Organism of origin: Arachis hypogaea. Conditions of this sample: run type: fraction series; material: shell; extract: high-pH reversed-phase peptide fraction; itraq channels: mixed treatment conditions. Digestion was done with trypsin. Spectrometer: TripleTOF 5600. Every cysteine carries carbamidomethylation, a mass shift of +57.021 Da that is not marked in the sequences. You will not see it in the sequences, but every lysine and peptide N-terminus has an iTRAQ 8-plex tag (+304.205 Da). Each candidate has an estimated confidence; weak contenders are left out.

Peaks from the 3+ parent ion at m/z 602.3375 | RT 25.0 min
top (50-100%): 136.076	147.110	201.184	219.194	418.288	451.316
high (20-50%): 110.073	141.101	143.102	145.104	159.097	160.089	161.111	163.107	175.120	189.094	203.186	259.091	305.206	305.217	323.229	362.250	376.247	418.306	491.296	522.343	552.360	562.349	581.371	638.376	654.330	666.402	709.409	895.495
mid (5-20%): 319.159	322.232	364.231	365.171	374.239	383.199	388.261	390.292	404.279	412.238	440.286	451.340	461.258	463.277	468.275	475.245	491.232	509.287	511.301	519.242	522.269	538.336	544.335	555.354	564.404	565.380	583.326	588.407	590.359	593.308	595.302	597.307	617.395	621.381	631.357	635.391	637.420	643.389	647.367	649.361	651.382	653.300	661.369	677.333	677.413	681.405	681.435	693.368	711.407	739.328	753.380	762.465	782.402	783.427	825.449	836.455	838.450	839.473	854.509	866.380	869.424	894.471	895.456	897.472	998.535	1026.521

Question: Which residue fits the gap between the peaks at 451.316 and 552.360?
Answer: The interval measures 101.044 and matches threonine (T), residue mass 101.048.

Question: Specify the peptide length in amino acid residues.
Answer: Peptide length = 11 residues.

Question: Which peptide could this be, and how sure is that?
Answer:
1. LYGAEGMLNTK (99%)

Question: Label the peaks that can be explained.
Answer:
- y1, 451.316
- y2, 552.360
- y3, 666.402
- b1, 418.288
- b3, 638.376
- b4, 709.409
- b5, 838.450
- b6, 895.495
- b7, 1026.521
- y4-NH3, 762.465
- a1, 390.292
- Imm-Y, 136.076

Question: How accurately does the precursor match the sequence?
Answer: The calculated m/z equals 602.3411; accordingly, the error equals -6.0 ppm.

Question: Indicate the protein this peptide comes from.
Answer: CP-type G domain-containing protein (Ahy_B09g099618, A0A444XU96), residues 543 to 553 (shared; other genes: 2).

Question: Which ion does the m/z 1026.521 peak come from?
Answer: m/z 1026.521 corresponds to b7, i.e. the first 7 residues (LYGAEGM), charge 1+.